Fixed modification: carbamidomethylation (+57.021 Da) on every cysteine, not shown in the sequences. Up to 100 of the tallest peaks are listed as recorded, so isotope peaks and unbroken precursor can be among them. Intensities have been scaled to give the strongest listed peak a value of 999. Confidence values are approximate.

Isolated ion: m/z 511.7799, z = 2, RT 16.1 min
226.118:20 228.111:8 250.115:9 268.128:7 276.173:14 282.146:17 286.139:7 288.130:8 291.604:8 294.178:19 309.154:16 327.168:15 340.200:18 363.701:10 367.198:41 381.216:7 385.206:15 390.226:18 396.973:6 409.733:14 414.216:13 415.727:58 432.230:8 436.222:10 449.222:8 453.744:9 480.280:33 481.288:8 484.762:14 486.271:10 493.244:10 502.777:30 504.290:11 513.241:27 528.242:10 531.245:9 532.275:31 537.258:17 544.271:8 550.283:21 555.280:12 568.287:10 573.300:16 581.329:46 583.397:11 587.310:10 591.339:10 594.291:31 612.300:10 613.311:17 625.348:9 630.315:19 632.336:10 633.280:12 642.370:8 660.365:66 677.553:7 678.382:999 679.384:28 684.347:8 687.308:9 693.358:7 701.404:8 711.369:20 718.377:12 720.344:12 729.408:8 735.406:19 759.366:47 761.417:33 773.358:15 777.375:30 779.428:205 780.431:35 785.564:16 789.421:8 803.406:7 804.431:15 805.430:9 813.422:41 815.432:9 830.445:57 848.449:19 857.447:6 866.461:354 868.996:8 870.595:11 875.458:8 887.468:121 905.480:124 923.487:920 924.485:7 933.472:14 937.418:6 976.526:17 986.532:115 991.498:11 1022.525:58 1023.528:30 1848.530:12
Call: VGSTPTSVFK
Probability correct: 0.99
Runners-up: nothing close
Modifications: none | Formula: C46H75N11O15 | Calculated monoisotopic mass: 1021.5444 Da | Matched intensity: 70% | Neutral mass: 1021.545 Da | Stretches of unproven order: F9-K10
Assigned peaks:
294.178 → y2+
480.280 → y4+
581.329 → y5+
678.382 → y6+
779.428 → y7+
390.226 → y7++
866.461 → y8+
923.487 → y9+
630.315 → b7+
276.173 → y2-H2O+
660.365 → y6-H2O+
761.417 → y7-H2O+
381.216 → y7-H2O++
848.449 → y8-H2O+
905.480 → y9-H2O+
226.118 → b3-H2O+
327.168 → b4-H2O+
612.300 → b7-H2O+
711.369 → b8-H2O+
502.777 → precursor-H2O++
268.128 → int STP-H2O
286.139 → int STP
385.206 → int PTSV
532.275 → int PTSVF
481.288 → y4+ 13C
679.384 → y6+ 13C
780.431 → y7+ 13C
924.485 → y9+ 13C

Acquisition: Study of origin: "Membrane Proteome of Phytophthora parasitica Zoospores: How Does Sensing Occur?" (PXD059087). The sample was sourced from Phytophthora nicotianae. Experimental condition: material: zoospore cell body membrane fraction; time: zoospore stage; medium: V8 liquid medium, then 2% water agar for 7 days, zoospores released in water; extract: membrane-enriched (Mem-PER), SDS-PAGE gel band in-gel tryptic digest. Cleaved with trypsin. Spectra were acquired on timsTOF Pro.